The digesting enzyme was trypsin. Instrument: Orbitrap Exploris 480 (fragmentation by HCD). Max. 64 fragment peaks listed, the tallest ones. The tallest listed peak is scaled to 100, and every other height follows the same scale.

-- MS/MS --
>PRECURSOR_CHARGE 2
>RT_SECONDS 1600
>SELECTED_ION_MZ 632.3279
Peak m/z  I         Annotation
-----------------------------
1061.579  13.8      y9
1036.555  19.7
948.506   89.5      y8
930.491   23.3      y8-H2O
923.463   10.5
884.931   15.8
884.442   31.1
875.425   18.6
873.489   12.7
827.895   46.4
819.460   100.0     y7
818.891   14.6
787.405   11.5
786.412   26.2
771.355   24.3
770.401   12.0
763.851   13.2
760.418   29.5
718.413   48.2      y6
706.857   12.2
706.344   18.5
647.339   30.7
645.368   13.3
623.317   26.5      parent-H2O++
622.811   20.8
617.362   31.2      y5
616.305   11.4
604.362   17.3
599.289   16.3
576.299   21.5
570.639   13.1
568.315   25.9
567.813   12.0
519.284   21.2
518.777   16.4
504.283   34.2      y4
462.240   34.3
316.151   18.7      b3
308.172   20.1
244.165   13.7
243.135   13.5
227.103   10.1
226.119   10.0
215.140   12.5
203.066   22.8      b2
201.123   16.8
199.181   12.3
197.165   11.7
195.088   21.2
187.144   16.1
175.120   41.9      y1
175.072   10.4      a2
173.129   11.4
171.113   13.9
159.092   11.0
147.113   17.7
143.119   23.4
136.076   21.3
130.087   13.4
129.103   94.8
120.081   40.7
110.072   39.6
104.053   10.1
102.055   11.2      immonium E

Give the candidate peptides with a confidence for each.
SDIETTLTIDR
Confidence: confident, 99%
Likely also present: RTATGEIGHLPYDKLIIATGSSPK, 4+, precursor 632.10. Ions: 147.11 [y1] | 244.17 [y2] | 576.30 [y6] | 616.31 [b6] | 647.34 [y7] | 760.42 [y8] | 786.41 [b8] | 1036.56 [b10]